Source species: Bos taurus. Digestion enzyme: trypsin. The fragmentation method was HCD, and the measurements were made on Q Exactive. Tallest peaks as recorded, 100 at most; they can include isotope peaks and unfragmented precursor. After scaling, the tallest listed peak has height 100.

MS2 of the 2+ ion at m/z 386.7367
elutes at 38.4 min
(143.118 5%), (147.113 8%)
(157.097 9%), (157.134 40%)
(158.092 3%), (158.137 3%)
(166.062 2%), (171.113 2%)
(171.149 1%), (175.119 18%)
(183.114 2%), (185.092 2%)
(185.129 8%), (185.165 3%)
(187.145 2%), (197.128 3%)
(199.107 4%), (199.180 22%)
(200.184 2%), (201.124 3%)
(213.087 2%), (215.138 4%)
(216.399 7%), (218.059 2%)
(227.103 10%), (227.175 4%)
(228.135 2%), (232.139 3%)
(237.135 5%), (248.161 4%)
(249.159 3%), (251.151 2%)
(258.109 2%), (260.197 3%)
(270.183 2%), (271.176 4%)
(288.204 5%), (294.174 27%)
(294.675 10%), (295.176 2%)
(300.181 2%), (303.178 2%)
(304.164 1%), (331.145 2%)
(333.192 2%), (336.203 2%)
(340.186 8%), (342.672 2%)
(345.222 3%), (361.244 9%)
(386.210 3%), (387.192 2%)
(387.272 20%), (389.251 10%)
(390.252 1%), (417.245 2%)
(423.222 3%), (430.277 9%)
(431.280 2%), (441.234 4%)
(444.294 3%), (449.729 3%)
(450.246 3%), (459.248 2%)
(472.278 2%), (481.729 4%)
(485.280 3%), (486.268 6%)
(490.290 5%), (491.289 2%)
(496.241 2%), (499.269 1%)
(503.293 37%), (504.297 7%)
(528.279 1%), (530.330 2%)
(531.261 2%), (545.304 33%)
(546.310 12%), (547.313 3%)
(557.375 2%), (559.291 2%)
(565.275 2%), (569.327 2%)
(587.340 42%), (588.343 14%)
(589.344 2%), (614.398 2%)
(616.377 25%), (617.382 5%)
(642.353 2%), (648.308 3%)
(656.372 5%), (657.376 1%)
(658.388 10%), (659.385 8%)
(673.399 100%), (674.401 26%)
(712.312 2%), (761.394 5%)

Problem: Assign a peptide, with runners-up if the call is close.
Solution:
1) VGLNTLR (prob. 99%)

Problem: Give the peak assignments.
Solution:
- 673.399: y(6)
- 503.293: y(4)
- 674.401: y(6) 13C
- 616.377: y(5)
- 175.119: y(1)
- 389.251: y(3)
- 157.097: b(2)
- 504.297: y(4) 13C
- 486.268: y(4)-NH3
- 656.372: y(6)-NH3
- 288.204: y(2)
- 617.382: y(5) 13C
- 271.176: y(2)-NH3
- 158.092: y(1)-NH3
- 485.280: y(4)-H2O
- 300.181: y(5)-NH3^2+
- 270.183: b(3)
- 390.252: y(3) 13C
- 657.376: y(6)-NH3 13C
Another precursor seems to contribute: C[Carbamidomethyl]GLVIGR (2+, m/z 387.72): b(2) 218.059, y(2) 232.139, b(3) 331.145, y(3) 345.222, y(4) 444.294, y(5) 557.375, y(6) 614.398